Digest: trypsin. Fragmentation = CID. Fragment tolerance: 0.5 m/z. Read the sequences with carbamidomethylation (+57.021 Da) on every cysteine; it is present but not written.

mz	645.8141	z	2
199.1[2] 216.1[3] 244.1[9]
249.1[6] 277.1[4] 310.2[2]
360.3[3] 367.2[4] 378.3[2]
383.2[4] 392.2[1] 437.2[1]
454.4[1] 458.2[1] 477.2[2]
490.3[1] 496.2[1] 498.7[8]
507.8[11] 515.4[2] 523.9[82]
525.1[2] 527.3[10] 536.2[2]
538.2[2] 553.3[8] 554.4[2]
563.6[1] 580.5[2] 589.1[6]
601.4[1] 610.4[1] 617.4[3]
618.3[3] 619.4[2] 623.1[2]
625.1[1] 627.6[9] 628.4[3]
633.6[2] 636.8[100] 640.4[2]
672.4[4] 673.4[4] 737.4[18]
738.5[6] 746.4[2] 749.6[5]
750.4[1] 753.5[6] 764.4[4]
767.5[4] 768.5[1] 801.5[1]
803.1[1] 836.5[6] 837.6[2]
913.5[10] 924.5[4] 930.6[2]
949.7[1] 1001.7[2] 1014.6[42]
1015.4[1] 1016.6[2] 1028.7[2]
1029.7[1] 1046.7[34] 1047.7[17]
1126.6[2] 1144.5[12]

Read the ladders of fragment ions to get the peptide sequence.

Since the precursor at m/z 645.8141 has charge 2+, its neutral mass is 1289.614 Da.

y series (read from the C-terminus; start 19.018, water plus a proton):
y2 310.2: +291.2 = a gap (could be C(+57.02) + M, or K/Q + Y, in either order)
y3 367.2: +57.0 = G
y4 527.3: +160.1 = C(+57.02)
y5 640.4: +113.1 = L/I
y6 753.5: +113.1 = L/I
y7 913.5: +160.0 = C(+57.02)
y8 1014.6: +101.1 = T
Whole peptide (MH+) minus the last y ion: 276.0 = a gap (could be E + F, or E + M(+15.99), or L/I + Y, in either order)

b series, read from the N-terminus, beginning at a proton (1.007):
b2 277.1: +276.1 = a gap (could be E + F, or E + M(+15.99), or L/I + Y, in either order)
b(n) 764.4: +487.3 = a gap, not read here
b(n) 924.5: +160.1 = C(+57.02)
b(n) 1144.5: +220.0 = a gap (could be G + Y, in either order)
Remaining mass between the last b ion and MH+ - H2O: 128.1 = K/Q

b 1144.5 plus y 310.2 differs from the neutral mass plus two protons by 163.1 = Y

From these steps alone: (276.1 Da)TCLLCGY(K/Q). Read L as L or I.

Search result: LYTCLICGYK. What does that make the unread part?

The gap of 276.1 is LY, calculated 276.147.
Calculated mass 1289.615 Da; observed 1289.614 Da.

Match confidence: almost certain
Peak annotations: a2 (249.1), b2 (277.1), y2 (310.2), b3-H2O (360.3), y3 (367.2), y8-H2O(2+) (498.7), y8(2+) (507.8), y4 (527.3), parent-H2O(2+) (636.8), y5 (640.4), b6-H2O (746.4), y6 (753.5), b6 (764.4), y7 (913.5), b7 (924.5), y8 (1014.6), y8 13C (1015.4), b9-H2O (1126.6), b9 (1144.5)